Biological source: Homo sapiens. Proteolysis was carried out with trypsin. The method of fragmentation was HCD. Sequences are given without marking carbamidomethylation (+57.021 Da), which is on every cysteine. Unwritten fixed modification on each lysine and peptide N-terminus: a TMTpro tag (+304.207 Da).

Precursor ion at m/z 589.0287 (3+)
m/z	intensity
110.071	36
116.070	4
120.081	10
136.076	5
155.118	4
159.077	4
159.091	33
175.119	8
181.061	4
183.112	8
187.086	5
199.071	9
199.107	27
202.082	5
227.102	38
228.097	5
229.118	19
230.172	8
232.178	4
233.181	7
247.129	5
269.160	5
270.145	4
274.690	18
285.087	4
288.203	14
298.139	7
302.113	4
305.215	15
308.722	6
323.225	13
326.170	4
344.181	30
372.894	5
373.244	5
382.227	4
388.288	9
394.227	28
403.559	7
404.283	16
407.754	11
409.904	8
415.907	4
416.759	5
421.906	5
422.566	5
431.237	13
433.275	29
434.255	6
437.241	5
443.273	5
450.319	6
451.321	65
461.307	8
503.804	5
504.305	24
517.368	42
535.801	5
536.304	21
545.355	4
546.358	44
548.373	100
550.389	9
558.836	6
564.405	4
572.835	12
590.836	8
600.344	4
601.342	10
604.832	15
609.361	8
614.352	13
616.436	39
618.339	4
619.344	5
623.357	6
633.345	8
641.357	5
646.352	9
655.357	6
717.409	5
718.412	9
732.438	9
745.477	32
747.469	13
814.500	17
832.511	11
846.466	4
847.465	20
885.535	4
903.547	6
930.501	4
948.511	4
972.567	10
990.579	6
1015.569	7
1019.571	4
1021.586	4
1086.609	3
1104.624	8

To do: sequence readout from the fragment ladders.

With a charge of 3+, the precursor at m/z 589.0287 amounts to 1764.064 Da as a neutral molecule.

b ladder, read from the N-terminal end, beginning with a proton (1.007):
b1 404.283: +403.276 = V with the terminal +304.21
b2 517.368: +113.085 = L/I
b3 616.436: +99.068 = V
b4 745.477: +129.041 = E
b5 832.511: +87.034 = S
b6 903.547: +71.036 = A
b7 990.579: +87.032 = S
b8 1104.624: +114.045 = N
From: last b ion; to: whole peptide (MH+ - H2O); difference: 642.44 = a stretch that the mass alone does not identify

Combined: VLVESASN<gap 642.44>. These steps give only the mass of each gap. L is written for L/I.

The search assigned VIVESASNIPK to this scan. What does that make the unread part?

The gap of 642.44 is IPK[TMTpro], calculated 642.439.
Total: 1764.064 Da calculated, 1764.064 Da from the precursor.

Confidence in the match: almost certain
Assigned peaks:
451.32: y(1)
548.37: y(2)
274.69: y(2)²⁺
404.28: b(1)
517.37: b(2)
616.44: b(3)
745.48: b(4)
832.51: b(5)
903.55: b(6)
990.58: b(7)
1104.62: b(8)
814.50: b(5)-H2O
885.54: b(6)-H2O
972.57: b(7)-H2O
1086.61: b(8)-H2O
305.22: whole tag